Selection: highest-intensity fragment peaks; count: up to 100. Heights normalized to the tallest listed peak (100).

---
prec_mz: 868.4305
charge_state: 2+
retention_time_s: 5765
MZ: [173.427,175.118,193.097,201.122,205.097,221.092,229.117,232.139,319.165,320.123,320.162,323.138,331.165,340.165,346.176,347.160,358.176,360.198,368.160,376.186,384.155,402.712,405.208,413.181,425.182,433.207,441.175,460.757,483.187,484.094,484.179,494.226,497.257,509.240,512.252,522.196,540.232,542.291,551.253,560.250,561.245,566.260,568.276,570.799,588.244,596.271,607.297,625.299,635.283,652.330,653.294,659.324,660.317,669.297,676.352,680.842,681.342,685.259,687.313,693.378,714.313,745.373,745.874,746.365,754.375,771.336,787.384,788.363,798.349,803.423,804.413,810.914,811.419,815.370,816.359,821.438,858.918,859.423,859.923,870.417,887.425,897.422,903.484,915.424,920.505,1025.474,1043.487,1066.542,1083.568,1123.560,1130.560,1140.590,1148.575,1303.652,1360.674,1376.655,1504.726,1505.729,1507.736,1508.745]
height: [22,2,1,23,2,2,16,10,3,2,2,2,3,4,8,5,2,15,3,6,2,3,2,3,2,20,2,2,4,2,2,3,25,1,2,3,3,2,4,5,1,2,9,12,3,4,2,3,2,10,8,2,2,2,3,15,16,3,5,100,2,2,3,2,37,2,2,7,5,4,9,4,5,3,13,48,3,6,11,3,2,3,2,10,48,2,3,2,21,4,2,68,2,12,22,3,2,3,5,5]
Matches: {"DIFGYGYVQPVHQGR": 0.99}
Modifications: none; Calculated mass: 1734.8478 Da; Backbone bonds with an ion: 13 of 14; Taxon: Enterocloster citroniae; Order not fixed by the main ion series: P10-V11
Assigned peaks: 693.378 = y(6), 1140.590 = y(10), 821.438 = y(7), 920.505 = y(8), 754.375 = y(13) 2+, 497.257 = y(4), 201.122 = a(2), 1360.674 = y(12), 1083.568 = y(9), 433.207 = b(4), 229.117 = b(2), 681.342 = y(12) 2+ isotope, 360.198 = y(3), 680.842 = y(12) 2+, 816.359 = b(7), 1303.652 = y(11), 570.799 = y(10) 2+, 859.923 = precursor-NH3 2+, 232.139 = y(2), 915.424 = b(8), 652.330 = y(11) 2+, 568.276 = a(5), 804.413 = y(7)-NH3, 653.294 = b(6), 788.363 = a(7), 859.423 = precursor-H2O 2+, 376.186 = b(3), 811.419 = y(14) 2+ isotope, 798.349 = b(7)-H2O, 1508.745 = y(13) isotope, 1507.736 = y(13), 596.271 = b(5), 1123.560 = y(10)-NH3, 810.914 = y(14) 2+, 676.352 = y(6)-NH3, 1043.487 = b(9), 1376.655 = b(12), 625.299 = a(6), 368.160 = FGY internal, 402.712 = y(7)-NH3 2+, 1505.729 = b(13) isotope, 542.291 = y(9) 2+, 320.162 = GYV internal, 425.182 = FGYG internal, 1504.726 = b(13), 441.175 = GYGY internal, 205.097 = FG internal, 887.425 = a(8), 1025.474 = b(9)-H2O, 1066.542 = y(9)-NH3, 460.757 = y(8) 2+, 635.283 = b(6)-H2O, 175.118 = y(1), 384.155 = YGY internal, 903.484 = y(8)-NH3, 358.176 = b(3)-H2O, 221.092 = GY internal, 193.097 = GY-CO internal

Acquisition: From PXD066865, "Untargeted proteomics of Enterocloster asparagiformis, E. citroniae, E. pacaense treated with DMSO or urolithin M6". Conditions of this sample: material: cell lysate; treatment: vehicle (DMSO); time: 4 h. The digest was prepared with trypsin. The instrument was Orbitrap Fusion.